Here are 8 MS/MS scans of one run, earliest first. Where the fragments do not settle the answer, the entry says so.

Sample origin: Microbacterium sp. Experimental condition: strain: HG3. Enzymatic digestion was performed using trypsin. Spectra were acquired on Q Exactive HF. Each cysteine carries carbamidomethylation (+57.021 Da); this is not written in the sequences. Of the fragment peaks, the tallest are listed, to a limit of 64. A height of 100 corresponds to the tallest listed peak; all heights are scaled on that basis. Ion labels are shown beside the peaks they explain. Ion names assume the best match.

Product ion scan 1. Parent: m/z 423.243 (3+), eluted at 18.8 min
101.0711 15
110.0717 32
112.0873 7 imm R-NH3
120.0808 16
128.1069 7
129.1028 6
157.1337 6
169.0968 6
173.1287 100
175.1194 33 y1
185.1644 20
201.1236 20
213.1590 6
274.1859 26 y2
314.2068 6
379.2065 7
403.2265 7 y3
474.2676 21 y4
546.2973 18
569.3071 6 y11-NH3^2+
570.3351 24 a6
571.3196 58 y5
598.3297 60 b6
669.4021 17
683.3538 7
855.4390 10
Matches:
1. LRAEGAVPAEVR (confident)
Theoretical neutral mass: 1266.7044 Da
Backbone bonds with an ion: 6 of 11
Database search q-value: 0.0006
Measured neutral mass: 1266.707 Da
Likely interfering peptide: TVLVTAHGNSLR (3+, m/z 423.24): b2 201.1236, b3 314.2068, y5 546.2973, y6 683.3538, y8 855.4390

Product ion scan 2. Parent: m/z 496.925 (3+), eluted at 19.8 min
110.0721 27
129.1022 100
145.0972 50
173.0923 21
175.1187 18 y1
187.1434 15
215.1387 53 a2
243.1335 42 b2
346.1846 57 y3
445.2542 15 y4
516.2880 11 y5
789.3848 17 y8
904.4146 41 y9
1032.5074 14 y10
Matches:
1. IETLKDGTDAVGNR (confident)
Theoretical neutral mass: 1487.7580 Da
Backbone bonds with an ion: 8 of 13
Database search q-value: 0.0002
Measured neutral mass: 1487.753 Da

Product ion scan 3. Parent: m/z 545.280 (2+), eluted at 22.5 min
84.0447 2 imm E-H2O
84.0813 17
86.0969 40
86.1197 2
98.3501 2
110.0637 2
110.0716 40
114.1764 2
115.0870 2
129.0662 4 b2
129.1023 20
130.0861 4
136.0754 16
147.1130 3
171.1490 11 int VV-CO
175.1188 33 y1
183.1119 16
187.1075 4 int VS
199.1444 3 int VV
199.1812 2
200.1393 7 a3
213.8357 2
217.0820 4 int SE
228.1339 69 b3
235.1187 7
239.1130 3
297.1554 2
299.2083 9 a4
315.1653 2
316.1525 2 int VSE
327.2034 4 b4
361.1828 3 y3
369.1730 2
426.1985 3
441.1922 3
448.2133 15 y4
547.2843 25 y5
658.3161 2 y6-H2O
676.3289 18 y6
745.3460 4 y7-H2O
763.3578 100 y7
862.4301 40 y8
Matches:
1. AGVVSEVSADR (confident)
Theoretical neutral mass: 1088.5462 Da
Backbone bonds with an ion: 8 of 10
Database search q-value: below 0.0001
Measured neutral mass: 1088.545 Da

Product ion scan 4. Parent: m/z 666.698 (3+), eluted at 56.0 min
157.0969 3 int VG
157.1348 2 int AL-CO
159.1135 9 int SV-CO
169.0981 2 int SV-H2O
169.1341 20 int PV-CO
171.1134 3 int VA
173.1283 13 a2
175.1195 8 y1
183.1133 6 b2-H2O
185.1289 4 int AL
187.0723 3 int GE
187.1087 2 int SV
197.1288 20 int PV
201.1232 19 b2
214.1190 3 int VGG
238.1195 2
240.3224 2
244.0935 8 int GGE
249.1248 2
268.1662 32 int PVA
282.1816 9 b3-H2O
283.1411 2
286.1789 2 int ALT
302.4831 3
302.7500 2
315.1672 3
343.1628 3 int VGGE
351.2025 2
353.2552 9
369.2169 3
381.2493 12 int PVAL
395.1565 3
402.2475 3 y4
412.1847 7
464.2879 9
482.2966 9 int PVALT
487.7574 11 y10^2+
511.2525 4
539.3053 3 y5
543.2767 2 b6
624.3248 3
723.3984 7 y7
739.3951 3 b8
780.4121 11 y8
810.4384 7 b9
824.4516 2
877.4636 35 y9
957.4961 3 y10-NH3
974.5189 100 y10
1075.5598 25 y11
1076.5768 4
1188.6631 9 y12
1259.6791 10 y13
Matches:
1. LSVGGEPVALTPPGPSHGGLR (likely)
2. LSIGGDPVALTPPGPSHGGLR (unlikely)
Another sequence also explains some of the peaks.
Measured neutral mass: 1997.072 Da

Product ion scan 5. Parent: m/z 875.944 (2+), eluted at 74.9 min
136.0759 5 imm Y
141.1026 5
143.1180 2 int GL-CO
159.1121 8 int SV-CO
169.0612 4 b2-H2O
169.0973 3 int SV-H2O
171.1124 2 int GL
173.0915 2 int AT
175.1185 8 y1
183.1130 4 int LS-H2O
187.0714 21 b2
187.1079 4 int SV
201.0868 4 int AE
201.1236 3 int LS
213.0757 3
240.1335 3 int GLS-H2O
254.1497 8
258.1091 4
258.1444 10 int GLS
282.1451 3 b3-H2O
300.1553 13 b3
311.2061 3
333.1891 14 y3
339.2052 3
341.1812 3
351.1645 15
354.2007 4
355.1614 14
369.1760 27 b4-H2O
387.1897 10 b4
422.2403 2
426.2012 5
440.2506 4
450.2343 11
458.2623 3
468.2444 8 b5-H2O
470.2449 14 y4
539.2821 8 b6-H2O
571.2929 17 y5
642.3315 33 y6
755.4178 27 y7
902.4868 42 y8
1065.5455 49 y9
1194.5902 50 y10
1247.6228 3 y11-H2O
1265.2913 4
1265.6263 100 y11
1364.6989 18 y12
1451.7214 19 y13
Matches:
1. EGLSVAEYFIATHGTR (confident)
Theoretical neutral mass: 1749.8686 Da
Backbone bonds with an ion: 13 of 15
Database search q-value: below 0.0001
Measured neutral mass: 1749.873 Da

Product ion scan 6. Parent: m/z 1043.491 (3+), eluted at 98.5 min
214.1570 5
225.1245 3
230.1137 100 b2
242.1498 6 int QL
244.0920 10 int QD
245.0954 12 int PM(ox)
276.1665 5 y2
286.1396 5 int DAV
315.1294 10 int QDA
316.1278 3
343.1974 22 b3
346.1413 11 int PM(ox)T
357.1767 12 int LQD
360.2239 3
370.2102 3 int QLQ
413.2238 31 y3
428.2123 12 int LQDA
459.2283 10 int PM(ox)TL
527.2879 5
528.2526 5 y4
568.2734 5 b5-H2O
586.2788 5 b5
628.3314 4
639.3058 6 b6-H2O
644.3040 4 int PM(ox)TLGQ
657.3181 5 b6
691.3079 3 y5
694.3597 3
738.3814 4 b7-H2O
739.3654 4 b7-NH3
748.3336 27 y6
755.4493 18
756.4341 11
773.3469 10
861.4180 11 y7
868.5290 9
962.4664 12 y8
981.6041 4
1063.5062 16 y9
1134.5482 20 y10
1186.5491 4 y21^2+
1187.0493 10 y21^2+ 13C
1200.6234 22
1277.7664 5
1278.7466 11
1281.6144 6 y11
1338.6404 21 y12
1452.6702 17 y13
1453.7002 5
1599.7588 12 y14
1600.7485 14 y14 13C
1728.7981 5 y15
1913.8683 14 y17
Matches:
1. TQLQDAVPM(ox)TLGQEFNGFATTLGYDHTR picked at isotope +1 (probable)
Theoretical neutral mass: 3126.4717 Da
Backbone bonds with an ion: 20 of 27
Measured neutral mass: 3127.451 Da (M+1 peak)

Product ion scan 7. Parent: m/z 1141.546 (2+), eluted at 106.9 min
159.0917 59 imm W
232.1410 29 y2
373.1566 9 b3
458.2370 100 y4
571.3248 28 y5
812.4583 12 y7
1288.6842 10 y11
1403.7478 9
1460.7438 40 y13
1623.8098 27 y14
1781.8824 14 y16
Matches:
1. DAWQSAYGDETFVQLLPEGR (probable)
Theoretical neutral mass: 2281.0651 Da
Backbone bonds with an ion: 9 of 19
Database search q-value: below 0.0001
Measured neutral mass: 2281.077 Da

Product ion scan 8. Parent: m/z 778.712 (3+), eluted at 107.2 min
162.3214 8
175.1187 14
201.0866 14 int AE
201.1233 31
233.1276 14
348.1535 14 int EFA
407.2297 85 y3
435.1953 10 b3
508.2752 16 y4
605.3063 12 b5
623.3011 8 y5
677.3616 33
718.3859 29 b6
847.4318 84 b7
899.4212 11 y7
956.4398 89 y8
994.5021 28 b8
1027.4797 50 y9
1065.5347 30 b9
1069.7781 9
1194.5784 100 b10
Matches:
1. RYDGIIEFAELAGFEDTPYK (confident)
Theoretical neutral mass: 2333.1216 Da
Backbone bonds with an ion: 13 of 19
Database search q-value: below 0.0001
Measured neutral mass: 2333.114 Da